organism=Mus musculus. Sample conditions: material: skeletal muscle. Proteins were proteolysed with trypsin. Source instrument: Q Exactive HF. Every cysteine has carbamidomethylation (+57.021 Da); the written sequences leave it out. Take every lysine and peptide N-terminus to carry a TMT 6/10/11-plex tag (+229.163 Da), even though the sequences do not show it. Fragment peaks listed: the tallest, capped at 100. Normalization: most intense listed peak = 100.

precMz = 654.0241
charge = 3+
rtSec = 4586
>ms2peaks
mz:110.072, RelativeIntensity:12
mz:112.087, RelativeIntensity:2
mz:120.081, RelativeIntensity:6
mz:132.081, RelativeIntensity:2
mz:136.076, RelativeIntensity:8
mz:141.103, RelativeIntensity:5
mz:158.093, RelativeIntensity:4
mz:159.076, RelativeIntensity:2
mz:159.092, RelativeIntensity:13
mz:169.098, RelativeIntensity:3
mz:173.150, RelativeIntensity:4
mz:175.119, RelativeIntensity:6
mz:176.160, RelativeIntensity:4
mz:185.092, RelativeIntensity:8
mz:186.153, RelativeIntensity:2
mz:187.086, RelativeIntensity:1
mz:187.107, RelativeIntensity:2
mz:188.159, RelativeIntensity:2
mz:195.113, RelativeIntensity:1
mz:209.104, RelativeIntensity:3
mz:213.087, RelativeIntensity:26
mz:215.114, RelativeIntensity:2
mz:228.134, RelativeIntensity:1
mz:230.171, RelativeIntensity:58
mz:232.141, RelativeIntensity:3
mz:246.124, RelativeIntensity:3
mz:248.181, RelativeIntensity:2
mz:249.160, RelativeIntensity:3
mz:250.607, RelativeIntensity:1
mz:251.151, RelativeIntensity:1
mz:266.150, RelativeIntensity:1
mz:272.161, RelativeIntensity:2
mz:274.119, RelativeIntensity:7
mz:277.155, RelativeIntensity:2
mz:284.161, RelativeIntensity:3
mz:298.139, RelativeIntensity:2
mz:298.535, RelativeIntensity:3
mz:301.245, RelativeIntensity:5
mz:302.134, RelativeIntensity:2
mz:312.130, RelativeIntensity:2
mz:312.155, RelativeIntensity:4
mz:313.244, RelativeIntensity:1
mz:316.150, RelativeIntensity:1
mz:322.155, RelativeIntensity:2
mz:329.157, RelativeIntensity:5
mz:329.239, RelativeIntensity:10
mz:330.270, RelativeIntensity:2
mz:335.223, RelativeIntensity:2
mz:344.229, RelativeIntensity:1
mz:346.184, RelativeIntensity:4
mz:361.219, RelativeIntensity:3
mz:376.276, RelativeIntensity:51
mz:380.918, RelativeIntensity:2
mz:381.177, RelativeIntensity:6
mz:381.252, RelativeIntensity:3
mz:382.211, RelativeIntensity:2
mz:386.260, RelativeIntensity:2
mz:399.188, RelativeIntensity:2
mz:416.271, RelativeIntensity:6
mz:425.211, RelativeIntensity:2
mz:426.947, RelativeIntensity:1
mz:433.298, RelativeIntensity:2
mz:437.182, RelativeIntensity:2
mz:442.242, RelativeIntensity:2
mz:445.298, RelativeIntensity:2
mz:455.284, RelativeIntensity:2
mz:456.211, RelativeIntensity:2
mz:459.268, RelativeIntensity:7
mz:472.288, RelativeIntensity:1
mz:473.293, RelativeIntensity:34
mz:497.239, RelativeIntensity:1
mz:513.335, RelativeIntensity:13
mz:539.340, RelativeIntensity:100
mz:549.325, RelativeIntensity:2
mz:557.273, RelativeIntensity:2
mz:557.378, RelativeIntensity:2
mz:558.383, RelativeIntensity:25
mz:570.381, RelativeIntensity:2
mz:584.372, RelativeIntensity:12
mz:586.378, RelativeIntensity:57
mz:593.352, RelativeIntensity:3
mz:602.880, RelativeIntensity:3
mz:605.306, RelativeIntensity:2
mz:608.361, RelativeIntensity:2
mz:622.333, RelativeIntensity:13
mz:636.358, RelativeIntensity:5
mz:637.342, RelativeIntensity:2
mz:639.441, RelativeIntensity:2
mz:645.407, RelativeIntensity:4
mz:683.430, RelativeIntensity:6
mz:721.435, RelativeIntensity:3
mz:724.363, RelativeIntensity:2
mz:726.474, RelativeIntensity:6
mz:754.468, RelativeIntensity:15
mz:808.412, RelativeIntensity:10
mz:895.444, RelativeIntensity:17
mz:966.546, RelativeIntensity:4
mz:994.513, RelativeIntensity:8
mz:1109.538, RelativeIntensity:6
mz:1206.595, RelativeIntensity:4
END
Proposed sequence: VSGLPAPDVSWYLNGR
Estimated probability: 99%
Chemical formula: C87[13C]4H139N22[15N]O25 | Precursor error: +4.5 ppm | Share of listed intensity explained: 50% | Order taken from the database: none
Annotation:
mz,ion
112.087,R-NH3 immonium
136.076,Y immonium
158.093,y1-NH3
159.092,W immonium
175.119,y1
215.114,y2-NH3
230.171,cleaved tag
232.141,y2
266.150,int. PAP
301.245,a1
302.134,int. DVS
312.155,int. PDV
329.157,y3-NH3
329.239,b1
346.184,y3
381.177,int. PAPD
399.188,int. PDVS
416.271,b2
437.182,int. SWY
442.242,y4-NH3
445.298,a3
455.284,b3-H2O
459.268,y4
473.293,b3
558.383,a4
586.378,b4
605.306,y5-NH3
622.333,y5
683.430,b5
726.474,a6
754.468,b6
808.412,y6
895.444,y7
966.546,b8
994.513,y8
1109.538,y9
1206.595,y10